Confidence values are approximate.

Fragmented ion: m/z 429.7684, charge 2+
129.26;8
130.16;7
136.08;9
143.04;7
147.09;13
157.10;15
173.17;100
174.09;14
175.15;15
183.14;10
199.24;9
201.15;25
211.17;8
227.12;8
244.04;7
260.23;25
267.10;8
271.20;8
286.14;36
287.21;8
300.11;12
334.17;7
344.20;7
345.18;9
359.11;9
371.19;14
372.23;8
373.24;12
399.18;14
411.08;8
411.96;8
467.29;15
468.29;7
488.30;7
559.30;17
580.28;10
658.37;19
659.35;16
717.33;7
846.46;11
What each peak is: 147.09 [y1 +K] | 260.23 [y2 +L] | 373.24 [y3 +I] | 488.30 [y4 +D] | 559.30 [y5 +A] | 658.37 [y6 +V] | 201.15 [b2 +TV] | 300.11 [b3 +V] | 371.19 [b4 +A] | 271.20 [y5-H2O^2+] | 183.14 [b2-H2O] | 173.17 [a2]
What it could be:
- TVVADILK | 99%
Modified residues: none
Calculated monoisotopic mass: 857.5222 Da
Mass error: +0.0 ppm
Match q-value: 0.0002
Protein: Glutaredoxin (Tery_0356, Q119J9)
Protein positions: 318-325
Protein's organism: Trichodesmium erythraeum
Neutral mass: 857.522 Da
Stretches of unproven order: T1-V2

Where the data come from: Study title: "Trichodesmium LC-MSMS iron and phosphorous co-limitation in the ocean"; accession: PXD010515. Sample organism: Trichodesmium erythraeum IMS101. Conditions of this sample: strain: IMS101. Proteins were proteolysed with trypsin. The measurements were made on Orbitrap Fusion. The fragment scans are low resolution (about ±0.5 m/z).